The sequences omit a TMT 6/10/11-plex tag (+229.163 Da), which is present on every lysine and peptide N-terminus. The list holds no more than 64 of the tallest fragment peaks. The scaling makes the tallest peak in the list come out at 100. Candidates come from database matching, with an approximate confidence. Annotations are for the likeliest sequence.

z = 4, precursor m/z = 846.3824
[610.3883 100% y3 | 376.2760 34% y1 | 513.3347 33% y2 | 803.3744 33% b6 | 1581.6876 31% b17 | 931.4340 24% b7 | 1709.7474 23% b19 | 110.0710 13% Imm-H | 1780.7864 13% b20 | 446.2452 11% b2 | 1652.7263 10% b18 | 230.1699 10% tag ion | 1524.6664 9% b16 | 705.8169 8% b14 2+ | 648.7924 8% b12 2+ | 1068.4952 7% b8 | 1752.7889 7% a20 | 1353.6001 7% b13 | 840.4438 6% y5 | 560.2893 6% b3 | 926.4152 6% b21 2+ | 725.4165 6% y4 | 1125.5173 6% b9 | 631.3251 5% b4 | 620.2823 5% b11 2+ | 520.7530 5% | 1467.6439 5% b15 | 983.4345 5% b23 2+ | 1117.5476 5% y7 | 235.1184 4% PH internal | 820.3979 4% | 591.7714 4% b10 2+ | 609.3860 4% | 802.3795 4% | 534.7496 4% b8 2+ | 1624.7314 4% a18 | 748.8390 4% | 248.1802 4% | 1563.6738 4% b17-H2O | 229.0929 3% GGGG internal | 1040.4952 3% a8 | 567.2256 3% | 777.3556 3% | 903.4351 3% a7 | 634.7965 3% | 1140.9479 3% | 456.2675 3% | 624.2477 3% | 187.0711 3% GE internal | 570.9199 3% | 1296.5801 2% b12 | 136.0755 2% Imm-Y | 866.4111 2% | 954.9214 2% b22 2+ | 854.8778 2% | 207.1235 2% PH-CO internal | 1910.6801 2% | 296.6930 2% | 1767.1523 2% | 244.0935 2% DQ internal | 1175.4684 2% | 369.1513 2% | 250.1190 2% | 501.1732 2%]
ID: TDNAGDQHGGGGGGGGGAGAAGGGGGENYDDPHK [confident]
Modifications: only the fixed ones; Calculated mass: 3381.4997 Da; Share of listed intensity explained: 88%; Bonds covered: 27 of 33; Measured neutral mass: 3381.500 Da; Residues whose order the peaks leave open: T1-D2, G5-D6, G24-E27, N28-Y29

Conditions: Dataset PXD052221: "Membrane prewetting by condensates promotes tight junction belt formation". The specimen is from Canis lupus familiaris. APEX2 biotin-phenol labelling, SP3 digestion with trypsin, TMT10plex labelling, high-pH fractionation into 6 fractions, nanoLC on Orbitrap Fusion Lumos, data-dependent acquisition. Recorded for this sample: strain: MDCK-II. The proteins were cleaved with trypsin. Source instrument: Orbitrap Fusion Lumos.